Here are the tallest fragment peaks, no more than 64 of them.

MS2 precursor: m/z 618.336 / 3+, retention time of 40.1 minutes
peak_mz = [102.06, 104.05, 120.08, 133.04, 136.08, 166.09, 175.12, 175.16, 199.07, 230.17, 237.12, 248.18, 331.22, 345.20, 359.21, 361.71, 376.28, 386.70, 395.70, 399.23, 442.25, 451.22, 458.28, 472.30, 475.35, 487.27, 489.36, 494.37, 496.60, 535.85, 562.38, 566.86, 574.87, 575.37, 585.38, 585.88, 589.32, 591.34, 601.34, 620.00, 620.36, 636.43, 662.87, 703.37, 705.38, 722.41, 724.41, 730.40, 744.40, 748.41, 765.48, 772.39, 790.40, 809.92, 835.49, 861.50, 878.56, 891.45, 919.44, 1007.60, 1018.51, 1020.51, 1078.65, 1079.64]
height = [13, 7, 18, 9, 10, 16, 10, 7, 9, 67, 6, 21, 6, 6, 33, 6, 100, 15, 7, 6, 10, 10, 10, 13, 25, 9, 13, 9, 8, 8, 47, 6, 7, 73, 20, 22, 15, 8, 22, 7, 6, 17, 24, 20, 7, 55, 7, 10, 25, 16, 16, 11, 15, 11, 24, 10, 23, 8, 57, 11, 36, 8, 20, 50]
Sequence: [TMT6plex]-DLMNSEVIC[Carbamidomethyl]SVK[TMT6plex] [0.99]
Bonds covered: 11 of 11; Source protein: Sorbin and SH3 domain-containing protein 2 (Sorbs2, Q3UTJ2); Protein's organism: Mus musculus; Order not shown by the fragments: none
Marked peaks:
102.06  immonium E
104.05  immonium M
133.04  immonium C(cam)
230.17  tag ion
345.20  b1+
361.71  y4++
376.28  y1+
458.28  b2+
475.35  y2+
562.38  y3+
589.32  b3+
703.37  b4+
705.38  y4-NH3+
722.41  y4+
772.39  b5-H2O+
790.40  b5+
835.49  y5+
891.45  a6+
919.44  b6+
1018.51  b7+

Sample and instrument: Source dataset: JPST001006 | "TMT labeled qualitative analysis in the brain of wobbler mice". The sample was prepared from Mus musculus. Experimental condition: material: brain; tmt mix: wobbler and wild type; fraction: 12. Enzyme: trypsin. Instrument used: Q Exactive.